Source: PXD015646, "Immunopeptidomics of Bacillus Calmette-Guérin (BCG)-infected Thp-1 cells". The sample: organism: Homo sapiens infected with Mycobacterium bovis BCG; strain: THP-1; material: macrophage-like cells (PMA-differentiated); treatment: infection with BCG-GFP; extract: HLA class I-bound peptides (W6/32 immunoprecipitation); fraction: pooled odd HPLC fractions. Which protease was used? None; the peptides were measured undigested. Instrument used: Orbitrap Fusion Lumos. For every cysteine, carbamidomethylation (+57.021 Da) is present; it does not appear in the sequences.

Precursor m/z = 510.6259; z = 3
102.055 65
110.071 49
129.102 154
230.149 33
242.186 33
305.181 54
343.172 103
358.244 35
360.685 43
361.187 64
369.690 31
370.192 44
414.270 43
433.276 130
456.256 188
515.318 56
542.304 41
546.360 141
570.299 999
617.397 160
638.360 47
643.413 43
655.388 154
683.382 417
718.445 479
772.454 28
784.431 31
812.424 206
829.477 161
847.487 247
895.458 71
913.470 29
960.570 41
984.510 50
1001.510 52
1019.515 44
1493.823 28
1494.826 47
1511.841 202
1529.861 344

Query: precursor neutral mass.
1528.856 Da; that is (m/z − 1.00728) times 3.

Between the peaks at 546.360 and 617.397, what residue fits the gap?
With a residue mass of 71.037, alanine (A) matches the gap of 71.037.

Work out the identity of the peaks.
y(3) 305.181, y(4) 433.276, y(5) 546.360, y(6) 617.397, y(7) 718.445, y(8) 847.487, y(9) 960.570, b(3) 343.172, b(4) 456.256, b(5) 570.299, b(6) 683.382, b(7) 812.424, b(8) 913.470, b(9) 984.510, y(8)-H2O 829.477, b(8)-H2O 895.458, a(5) 542.304, a(6) 655.388, a(7) 784.431, p 1529.861, internal-KT 230.149, internal-IK 242.186, internal-KTK 358.244, internal-TAIK 414.270, E immonium 102.055

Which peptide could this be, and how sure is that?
{"RDALNIETAIKTKG": "99%"}

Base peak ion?
The ion at m/z 570.299 is b(5), corresponding to the first 5 residues (RDALN), charge 1+.

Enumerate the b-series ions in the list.
b3, b4, b5, b6, b7, b8 and b9.

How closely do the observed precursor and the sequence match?
That is an error of -0.9 ppm, since the calculated m/z is 510.6264.

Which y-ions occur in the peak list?
y3, y4, y5, y6, y7, y8 and y9.